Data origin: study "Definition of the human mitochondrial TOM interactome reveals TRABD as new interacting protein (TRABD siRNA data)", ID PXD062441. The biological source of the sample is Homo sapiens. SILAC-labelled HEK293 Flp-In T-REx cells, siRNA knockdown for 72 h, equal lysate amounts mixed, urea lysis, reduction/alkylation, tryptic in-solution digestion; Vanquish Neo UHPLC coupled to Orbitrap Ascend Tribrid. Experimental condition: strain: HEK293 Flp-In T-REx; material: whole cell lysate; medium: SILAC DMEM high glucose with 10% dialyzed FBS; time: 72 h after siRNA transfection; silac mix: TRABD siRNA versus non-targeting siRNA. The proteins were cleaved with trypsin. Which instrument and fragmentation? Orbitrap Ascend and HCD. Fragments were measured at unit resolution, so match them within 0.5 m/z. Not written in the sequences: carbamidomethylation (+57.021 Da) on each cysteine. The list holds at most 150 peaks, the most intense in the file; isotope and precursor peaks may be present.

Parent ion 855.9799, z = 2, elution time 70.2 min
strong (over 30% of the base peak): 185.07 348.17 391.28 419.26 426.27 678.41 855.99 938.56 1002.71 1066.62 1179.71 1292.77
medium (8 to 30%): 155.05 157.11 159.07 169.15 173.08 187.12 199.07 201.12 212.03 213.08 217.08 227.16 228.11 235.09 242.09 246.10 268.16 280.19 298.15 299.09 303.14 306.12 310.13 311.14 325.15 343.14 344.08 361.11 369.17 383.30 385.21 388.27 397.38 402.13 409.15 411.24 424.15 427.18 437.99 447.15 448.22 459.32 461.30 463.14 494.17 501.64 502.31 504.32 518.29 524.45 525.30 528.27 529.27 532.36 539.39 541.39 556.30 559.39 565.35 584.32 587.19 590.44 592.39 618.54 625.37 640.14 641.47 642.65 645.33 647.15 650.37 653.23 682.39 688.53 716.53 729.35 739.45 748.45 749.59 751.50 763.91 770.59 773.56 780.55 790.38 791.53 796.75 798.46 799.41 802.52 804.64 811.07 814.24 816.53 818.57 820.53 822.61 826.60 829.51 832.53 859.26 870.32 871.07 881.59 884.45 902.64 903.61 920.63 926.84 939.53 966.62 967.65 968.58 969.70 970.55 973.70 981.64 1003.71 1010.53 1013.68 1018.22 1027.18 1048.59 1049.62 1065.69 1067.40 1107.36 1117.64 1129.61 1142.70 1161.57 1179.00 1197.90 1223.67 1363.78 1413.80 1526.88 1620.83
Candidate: LAYAIIQFLHDQLR[Label:13C(6)15N(4)] - high
Modified residues: a heavy SILAC label on R14; Molecular formula: C74[13C]6H125N17[15N]4O20; Share of listed intensity explained: 33%; Backbone bonds with an ion: 10 of 13; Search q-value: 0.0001
Explained peaks:
  157.11 a2
  185.07 y1 or b2
  280.19 y2-H2O
  298.15 y2
  348.17 b3
  391.28 a4
  419.26 b4
  426.27 y3
  504.32 a5
  532.36 b5
  541.39 y4
  645.33 b6
  678.41 y5
  791.53 y6
  920.63 b8
  938.56 y7
  939.53 y7 13C
  1048.59 y8-H2O
  1049.62 y8-NH3
  1066.62 y8
  1179.71 y9
  1292.77 y10
  1363.78 y11
  1413.80 b12
  1526.88 y12 or b13